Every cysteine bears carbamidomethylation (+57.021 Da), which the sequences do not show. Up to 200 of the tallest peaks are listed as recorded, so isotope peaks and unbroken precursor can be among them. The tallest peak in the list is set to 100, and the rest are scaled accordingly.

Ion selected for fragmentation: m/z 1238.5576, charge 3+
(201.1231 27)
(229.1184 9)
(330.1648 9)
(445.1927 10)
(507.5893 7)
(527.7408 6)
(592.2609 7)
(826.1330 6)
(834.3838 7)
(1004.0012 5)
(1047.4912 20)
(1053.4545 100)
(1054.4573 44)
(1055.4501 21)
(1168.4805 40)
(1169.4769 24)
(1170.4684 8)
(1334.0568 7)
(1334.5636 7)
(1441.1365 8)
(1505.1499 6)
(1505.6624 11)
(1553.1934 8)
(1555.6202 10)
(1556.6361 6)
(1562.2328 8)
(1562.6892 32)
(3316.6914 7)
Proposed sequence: DLTDFLENVLTCHVCLDICNIDPSCGFGSWR - high, 90%
Molecular formula: C159H241N43O52S4
Protein's organism: Homo sapiens
Measured neutral mass: 3712.651 Da
Stretches of unproven order: D1-L2, N8-V9, L10-I18, C19-I21, P23-R31
Matched peaks: 1053.4545 = y(9), 1168.4805 = y(10), 1555.6202 = y(13), 1334.0568 = y(22)²⁺, 1505.1499 = y(25)²⁺, 229.1184 = b(2), 330.1648 = b(3), 445.1927 = b(4), 592.2609 = b(5), 834.3838 = b(7), 1047.4912 = b(9), 1553.1934 = y(26)-NH3²⁺, 201.1231 = a(2), 1054.4573 = y(9) 13C, 1169.4769 = y(10) 13C, 1334.5636 = y(22)²⁺ 13C, 1505.6624 = y(25)²⁺ 13C, 1556.6361 = y(13) 13C

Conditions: Species of origin: Homo sapiens. Experimental condition: fraction: 09. The protease here was trypsin. Fragmentation = HCD.